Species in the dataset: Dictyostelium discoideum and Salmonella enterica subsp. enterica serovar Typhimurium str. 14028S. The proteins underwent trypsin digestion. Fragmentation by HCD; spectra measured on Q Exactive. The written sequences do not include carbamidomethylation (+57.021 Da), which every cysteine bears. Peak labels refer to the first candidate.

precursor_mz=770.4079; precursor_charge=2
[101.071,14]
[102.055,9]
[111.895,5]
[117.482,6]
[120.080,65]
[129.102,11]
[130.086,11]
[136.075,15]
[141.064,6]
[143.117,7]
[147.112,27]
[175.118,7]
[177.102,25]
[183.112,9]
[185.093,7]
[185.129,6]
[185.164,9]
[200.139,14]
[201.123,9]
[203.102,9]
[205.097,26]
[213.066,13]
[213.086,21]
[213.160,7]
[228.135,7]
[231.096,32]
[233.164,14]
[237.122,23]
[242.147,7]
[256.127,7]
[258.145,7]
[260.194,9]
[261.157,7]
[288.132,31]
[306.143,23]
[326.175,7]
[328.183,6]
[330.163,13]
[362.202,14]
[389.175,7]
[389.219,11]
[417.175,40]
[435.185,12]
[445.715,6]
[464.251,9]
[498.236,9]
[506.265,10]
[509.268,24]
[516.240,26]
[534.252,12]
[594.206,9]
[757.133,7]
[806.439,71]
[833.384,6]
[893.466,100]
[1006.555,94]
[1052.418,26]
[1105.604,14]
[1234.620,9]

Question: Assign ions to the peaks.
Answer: 893.466 (y(8)+), 1006.555 (y(9)+), 806.439 (y(7)+), 120.080 (Imm-F), 417.175 (b(4)-H2O+), 231.096 (TE internal), 288.132 (b(3)-H2O+), 147.112 (y(1)+), 205.097 (b(2)+), 516.240 (b(5)-H2O+), 177.102 (a(2)+), 509.268 (y(4)+), 306.143 (b(3)+), 213.086 (TE-H2O internal), 101.071 (Imm-Q), 1105.604 (y(10)+), 233.164 (IF-CO internal), 362.202 (y(3)+), 330.163 (TEV internal), 534.252 (b(5)+), 435.185 (b(4)+), 130.086 (y(1)-NH3+), 129.102 (y(1)-H2O+), 203.102 (TE-CO internal), 102.055 (Imm-E), 201.123 (IS internal), 183.112 (IS-H2O internal), 185.164 (VI-CO internal), 258.145 (y(2)-NH3+), 261.157 (IF internal), 213.160 (VI internal)

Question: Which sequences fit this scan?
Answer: GFTEVISPSIFSQK
Probability correct: 99%
Alternative assignments: none